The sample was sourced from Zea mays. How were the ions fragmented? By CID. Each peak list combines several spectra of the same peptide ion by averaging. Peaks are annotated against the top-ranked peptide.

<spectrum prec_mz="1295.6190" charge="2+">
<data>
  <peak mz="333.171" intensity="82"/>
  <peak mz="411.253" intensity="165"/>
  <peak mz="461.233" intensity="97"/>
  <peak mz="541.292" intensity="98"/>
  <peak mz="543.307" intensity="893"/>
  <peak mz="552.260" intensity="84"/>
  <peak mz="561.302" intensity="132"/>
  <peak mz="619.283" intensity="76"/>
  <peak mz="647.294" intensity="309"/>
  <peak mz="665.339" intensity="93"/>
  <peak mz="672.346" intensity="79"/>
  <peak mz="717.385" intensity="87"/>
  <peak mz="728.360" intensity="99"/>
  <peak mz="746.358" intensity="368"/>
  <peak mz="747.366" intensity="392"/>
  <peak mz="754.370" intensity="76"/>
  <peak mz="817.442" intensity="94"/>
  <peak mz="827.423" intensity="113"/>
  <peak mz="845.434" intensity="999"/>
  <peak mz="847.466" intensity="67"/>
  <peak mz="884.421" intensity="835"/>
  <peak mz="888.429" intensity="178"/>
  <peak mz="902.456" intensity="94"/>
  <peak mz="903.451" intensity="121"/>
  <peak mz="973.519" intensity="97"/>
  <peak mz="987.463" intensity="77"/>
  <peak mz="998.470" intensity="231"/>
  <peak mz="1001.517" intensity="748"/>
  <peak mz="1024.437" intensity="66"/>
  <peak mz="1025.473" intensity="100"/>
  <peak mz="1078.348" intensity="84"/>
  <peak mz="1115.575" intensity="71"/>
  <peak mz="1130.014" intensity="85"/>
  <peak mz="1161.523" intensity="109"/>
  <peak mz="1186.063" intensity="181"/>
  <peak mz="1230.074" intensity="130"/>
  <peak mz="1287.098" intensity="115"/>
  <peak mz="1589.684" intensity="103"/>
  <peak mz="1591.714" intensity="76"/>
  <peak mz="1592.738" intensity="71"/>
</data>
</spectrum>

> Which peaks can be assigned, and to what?
* 333.171 = y3
* 543.307 = y5
* 672.346 = y6
* 884.421 = y8
* 998.470 = y9
* 1161.523 = y10
* 1589.684 = y14
* 647.294 = b6
* 746.358 = b7
* 845.434 = b8
* 902.456 = b9
* 1001.517 = b10
* 1115.575 = b11
* 1592.738 = b15
* 728.360 = b7-H2O
* 827.423 = b8-H2O
* 817.442 = a8
* 973.519 = a10
* 1287.098 = precursor-NH3^2+
* 411.253 = int PIIS
* 461.233 = int PTYV
* 552.260 = int PDEPI
* 665.339 = int PDEPII

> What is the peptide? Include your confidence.
GDIPTYVVGVNADQYNPDEPIISN (confident)

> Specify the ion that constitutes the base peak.
That's b8 at m/z 845.434, in other words the first 8 residues (GDIPTYVV), charge 1+.